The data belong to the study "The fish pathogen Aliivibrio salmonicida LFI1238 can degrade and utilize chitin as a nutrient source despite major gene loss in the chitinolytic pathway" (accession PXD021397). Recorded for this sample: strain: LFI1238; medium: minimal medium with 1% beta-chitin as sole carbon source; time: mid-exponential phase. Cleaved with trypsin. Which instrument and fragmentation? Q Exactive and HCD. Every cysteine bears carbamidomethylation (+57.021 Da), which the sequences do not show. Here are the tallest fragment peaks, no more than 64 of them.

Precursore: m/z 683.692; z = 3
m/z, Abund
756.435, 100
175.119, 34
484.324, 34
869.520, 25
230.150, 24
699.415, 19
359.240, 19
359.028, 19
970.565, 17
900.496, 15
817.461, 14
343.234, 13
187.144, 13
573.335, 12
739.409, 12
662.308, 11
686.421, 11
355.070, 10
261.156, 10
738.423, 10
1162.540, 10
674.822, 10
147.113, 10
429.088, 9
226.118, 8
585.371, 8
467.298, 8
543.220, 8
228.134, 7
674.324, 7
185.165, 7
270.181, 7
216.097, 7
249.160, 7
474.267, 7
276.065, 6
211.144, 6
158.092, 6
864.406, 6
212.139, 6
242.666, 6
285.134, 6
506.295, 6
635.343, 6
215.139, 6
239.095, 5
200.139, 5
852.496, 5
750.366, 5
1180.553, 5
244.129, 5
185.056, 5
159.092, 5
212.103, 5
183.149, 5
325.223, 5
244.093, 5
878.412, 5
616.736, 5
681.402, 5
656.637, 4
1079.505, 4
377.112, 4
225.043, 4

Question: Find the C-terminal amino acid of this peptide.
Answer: Arginine (R).

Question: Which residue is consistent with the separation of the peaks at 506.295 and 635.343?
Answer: The gap comes to 129.048. The residue that fits is glutamate (E), residue mass 129.043.

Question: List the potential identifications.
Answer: TKIYEDNSQTIGNTPLVR
Confidence: 0.99
Lower-ranked matches: n/a

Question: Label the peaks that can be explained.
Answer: y1-NH3 158.092 | y1 175.119 | int PL-CO 183.149 | int TI-CO 187.144 | int PL 211.144 | b2-H2O 212.139 | int TI 215.139 | int SQ 216.097 | b2 230.150 | y4++ 242.666 | b3-H2O 325.223 | b3 343.234 | y4-NH3 467.298 | y4 484.324 | b4 506.295 | y5 585.371 | b5 635.343 | y6-H2O 681.402 | y6 699.415 | y7-H2O 738.423 | y7-NH3 739.409 | b6 750.366 | y7 756.435 | y8-NH3 852.496 | b7 864.406 | y8 869.520 | y9 970.565 | b9 1079.505 | b10-H2O 1162.540 | b10 1180.553

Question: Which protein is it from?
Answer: Cysteine synthase (cysK, B6EJQ9), residues 2 to 19.

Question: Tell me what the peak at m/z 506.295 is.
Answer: m/z 506.295 is due to b4, that is, the first 4 residues (TKIY), charge 1+.

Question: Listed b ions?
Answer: b2, b3, b4, b5, b6, b7, b9 and b10.

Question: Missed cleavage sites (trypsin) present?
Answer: The count is 1, after K2.